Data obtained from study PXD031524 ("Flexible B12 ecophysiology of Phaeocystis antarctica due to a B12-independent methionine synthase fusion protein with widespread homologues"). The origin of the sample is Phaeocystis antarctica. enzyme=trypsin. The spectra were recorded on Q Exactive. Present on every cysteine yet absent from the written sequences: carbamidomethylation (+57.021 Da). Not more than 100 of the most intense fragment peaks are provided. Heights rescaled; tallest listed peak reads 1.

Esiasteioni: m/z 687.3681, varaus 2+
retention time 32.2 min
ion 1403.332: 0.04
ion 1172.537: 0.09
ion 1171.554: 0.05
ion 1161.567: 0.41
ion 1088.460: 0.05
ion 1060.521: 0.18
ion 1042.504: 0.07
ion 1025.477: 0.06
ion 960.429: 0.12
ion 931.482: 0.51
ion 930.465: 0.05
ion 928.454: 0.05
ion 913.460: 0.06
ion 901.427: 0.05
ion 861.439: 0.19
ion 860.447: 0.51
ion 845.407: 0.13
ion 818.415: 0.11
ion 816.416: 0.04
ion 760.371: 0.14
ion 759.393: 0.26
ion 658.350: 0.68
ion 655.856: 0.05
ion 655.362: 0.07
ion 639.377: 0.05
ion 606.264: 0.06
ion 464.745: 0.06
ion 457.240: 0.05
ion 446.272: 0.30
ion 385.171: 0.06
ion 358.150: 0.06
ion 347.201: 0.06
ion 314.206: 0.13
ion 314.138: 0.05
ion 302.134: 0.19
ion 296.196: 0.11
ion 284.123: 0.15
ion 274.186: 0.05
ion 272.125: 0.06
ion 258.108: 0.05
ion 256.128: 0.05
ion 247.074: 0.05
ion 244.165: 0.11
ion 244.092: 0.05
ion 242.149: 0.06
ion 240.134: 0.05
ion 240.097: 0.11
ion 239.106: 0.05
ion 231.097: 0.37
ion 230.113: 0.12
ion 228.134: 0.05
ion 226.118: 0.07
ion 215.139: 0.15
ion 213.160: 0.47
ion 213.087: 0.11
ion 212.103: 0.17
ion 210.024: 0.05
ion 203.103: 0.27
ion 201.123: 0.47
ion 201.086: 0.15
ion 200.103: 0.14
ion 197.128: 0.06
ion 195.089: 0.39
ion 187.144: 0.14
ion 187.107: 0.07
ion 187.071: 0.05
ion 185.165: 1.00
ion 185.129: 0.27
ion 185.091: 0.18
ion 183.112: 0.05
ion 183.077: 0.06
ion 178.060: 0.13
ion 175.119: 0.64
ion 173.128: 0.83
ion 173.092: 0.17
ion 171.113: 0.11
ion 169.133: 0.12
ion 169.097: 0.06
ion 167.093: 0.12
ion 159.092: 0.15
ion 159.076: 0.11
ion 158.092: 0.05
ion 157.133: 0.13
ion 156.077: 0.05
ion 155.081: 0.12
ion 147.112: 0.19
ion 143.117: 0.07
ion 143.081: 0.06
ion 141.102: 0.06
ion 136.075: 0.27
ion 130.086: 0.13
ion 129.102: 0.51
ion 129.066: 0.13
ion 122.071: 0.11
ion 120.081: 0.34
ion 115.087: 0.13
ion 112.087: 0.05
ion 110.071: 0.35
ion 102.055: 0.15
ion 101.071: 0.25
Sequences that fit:
1. VITEATTPDVTAR	high
Mods: none
Formula: C58H100N16O22
Precursor error: +1.3 ppm
Matched intensity: 37%
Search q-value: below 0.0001
Protein: PI3K/PI4K catalytic domain-containing protein (PANT1444_LOCUS11428, A0A7S0HR04)
Taxon: Phaeocystis antarctica
Peak annotations:
185.17 a2
658.35 y6
175.12 y1
931.48 y9
860.45 y8
213.16 b2
1161.57 y11
446.27 y4
759.39 y7
302.13 int(TEA)
1060.52 y10
102.06 Imm-E
284.12 int(TEA-H2O)
314.21 b3
296.20 b3-H2O
1042.50 y10-H2O
913.46 y9-H2O
347.20 y3
158.09 y1-NH3
457.24 y9-H2O(2+)
928.45 b9
112.09 Imm-R-NH3